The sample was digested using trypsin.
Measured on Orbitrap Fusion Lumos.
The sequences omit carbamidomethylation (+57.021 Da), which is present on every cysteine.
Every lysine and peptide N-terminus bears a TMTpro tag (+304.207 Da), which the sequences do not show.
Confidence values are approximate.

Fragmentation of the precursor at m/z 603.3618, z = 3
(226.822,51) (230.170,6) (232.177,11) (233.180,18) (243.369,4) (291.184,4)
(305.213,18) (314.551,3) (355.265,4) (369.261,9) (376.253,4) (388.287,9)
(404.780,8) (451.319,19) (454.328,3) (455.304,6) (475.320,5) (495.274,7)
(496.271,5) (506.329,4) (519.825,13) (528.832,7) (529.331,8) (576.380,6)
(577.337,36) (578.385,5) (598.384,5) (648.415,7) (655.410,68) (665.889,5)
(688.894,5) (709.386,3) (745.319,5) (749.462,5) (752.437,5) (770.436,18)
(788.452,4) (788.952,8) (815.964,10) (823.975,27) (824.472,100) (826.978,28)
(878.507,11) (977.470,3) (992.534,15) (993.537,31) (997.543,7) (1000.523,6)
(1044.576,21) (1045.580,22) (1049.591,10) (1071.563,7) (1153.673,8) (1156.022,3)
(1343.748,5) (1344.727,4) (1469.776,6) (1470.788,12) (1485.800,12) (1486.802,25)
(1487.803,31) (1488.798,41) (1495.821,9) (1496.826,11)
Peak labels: 451.319 is y1 +K | 598.384 is y2 +F | 655.410 is y3 +G | 770.436 is y4 +N[Deamidated] | 1000.523 is y6 +TE | 1071.563 is y7 +A | 369.261 is b1++ +K | 404.780 is b2++ +A | 455.304 is b3++ +T | 519.825 is b4++ +E | 1153.673 is b5 +N[Deamidated] | 577.337 is b5++ | 291.184 is y2-NH3++ | 305.213 is whole tag
Candidates:
* KATEN[Deamidated]GFK: high
Molecular formula: C63[13C]21H137N13[15N]6O23
Monoisotopic mass: 1807.0661 Da
Precursor error: -1.4 ppm
Intensity explained: 26%
Bonds covered: 7 of 7
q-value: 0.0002